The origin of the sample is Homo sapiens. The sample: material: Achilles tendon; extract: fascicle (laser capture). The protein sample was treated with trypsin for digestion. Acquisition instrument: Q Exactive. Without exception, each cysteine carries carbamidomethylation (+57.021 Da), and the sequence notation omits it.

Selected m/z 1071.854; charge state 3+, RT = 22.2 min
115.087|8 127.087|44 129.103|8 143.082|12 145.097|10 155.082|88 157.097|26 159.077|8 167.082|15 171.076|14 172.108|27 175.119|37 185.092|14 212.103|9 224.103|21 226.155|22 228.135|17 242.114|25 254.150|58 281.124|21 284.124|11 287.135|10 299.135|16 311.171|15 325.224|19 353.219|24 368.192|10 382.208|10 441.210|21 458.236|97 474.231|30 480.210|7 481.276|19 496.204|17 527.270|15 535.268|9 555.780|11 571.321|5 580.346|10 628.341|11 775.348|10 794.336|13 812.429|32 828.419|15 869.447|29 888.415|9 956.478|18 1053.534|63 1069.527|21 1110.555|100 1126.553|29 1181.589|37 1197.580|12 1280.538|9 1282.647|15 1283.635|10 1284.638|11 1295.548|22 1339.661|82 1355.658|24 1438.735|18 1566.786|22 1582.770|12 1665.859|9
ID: GPSGP(ox)P(ox)GPDGNKGEP(ox)GVVGAVGTAGPSGPSGLPGER, 20%; or GPSGPP(ox)GP(ox)DGNKGEP(ox)GVVGAVGTAGPSGPSGLPGER, 20%; or GPSGP(ox)P(ox)GP(ox)DGNKGEPGVVGAVGTAGPSGPSGLPGER, 20%
Labelled peaks for the first candidate: 1110.555 y12, 458.236 y4, 155.082 b2, 1339.661 y15, 1053.534 y11, 127.087 a2, 1181.589 y13, 175.119 y1, 812.429 y8, 869.447 y9, 157.097 int. GV, 242.114 b3, 1566.786 y18, 224.103 b3-18, 281.124 b4-18, 441.210 y4-17, 1438.735 y16, 956.478 y10, 228.135 int. VGA, 496.204 int. P(ox)P(ox)GPD, 299.135 b4, 527.270 y11(2+), 1282.647 y14, 167.082 int. PS-18, 171.076 int. GP(ox), 185.092 int. PS, 794.336 b9, 143.082 int. GP(ox)-28, 628.341 y6, 284.124 int. GP(ox)P(ox), 555.780 y12(2+), 287.135 y2-17, 1665.859 y19, 888.415 b20(2+), 159.077 int. GT, 129.103 int. GV-28, 571.321 y5